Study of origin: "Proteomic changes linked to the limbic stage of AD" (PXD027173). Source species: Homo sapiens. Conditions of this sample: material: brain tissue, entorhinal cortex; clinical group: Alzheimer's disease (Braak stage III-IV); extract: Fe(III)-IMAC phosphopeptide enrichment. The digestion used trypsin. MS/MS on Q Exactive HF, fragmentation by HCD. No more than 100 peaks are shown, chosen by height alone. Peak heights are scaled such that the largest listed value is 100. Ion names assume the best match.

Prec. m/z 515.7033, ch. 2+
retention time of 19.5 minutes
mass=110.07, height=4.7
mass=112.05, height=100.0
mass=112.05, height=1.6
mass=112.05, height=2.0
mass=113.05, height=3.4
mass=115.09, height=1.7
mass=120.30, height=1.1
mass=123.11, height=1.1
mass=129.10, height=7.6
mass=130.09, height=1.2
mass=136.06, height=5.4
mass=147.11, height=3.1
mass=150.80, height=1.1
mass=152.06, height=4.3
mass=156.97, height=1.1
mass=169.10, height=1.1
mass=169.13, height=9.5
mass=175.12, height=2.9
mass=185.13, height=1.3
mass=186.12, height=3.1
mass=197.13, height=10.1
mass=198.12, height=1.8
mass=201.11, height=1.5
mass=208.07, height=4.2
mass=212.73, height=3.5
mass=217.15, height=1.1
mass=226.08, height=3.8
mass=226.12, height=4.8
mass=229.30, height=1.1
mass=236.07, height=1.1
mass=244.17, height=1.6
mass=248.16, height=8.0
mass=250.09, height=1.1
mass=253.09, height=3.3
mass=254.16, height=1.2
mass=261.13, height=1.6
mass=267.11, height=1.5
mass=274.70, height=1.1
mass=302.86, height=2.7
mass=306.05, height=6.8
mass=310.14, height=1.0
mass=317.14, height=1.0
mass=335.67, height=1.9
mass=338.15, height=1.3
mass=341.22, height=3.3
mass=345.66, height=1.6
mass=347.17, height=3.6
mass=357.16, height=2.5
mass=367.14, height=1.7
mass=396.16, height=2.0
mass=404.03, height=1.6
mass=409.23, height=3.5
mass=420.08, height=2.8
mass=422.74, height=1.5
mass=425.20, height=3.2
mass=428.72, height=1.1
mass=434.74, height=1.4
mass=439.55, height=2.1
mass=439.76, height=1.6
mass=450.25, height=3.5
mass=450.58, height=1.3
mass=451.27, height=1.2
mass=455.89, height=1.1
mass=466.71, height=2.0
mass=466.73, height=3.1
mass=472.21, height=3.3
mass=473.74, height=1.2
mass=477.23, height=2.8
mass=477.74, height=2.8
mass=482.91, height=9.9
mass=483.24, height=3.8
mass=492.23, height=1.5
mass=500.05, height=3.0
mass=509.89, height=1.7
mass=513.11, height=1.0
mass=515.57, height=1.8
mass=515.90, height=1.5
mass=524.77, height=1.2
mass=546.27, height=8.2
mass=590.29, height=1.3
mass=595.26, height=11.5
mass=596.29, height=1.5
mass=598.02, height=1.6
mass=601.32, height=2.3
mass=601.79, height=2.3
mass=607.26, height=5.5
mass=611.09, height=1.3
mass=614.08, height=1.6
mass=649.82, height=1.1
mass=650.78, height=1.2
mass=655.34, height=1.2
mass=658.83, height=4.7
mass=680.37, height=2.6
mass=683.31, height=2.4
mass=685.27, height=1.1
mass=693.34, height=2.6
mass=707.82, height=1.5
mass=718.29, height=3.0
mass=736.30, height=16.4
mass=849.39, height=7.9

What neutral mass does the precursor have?
1029.392 Da, found by subtracting 1.00728 from the m/z and multiplying the difference by 2.

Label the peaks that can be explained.
129.10,y1-H2O
130.09,y1-NH3
147.11,y1
197.13,b2-H3PO4
248.16,y2
267.11,a2
425.20,y7++
466.71,p-H3PO4++
492.23,y4
607.26,y5
685.27,b6-H3PO4
718.29,y6-H2O
736.30,y6
849.39,y7

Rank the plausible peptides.
T(ph)IEDEDTK
P(correct): 0.99
Close rivals: none